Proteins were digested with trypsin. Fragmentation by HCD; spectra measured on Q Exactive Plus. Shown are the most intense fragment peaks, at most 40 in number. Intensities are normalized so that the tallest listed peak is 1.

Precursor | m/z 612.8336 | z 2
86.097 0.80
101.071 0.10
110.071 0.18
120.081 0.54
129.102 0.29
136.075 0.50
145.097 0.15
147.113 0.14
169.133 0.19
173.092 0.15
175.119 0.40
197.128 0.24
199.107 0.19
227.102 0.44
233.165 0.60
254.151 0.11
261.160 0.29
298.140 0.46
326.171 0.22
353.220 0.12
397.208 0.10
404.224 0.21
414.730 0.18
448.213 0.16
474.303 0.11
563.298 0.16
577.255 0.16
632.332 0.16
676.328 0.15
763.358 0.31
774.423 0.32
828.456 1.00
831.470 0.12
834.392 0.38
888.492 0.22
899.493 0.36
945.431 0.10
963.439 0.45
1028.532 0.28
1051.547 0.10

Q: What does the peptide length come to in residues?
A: Peptide length = 11 residues.

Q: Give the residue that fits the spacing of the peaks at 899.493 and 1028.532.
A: The gap is 129.039, which matches glutamate (E), residue mass 129.043.

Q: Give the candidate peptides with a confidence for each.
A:
* VPEAPVIDTQR 0.99

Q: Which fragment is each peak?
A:
86.097  imm. L/I
101.071  imm. Q
169.133  a2+
175.119  y1+
197.128  b2+
298.140  PEA internal
326.171  b3+
397.208  b4+
404.224  y3+
414.730  y7++
563.298  y10++
632.332  y5+
828.456  y7+
899.493  y8+
1028.532  y9+
Probable co-eluting peptide: LFEASVETGDR [z=2] - b2+ 261.160, y4+ 448.213, y5+ 577.255, y6+ 676.328, y7+ 763.358, y8+ 834.392, y9+ 963.439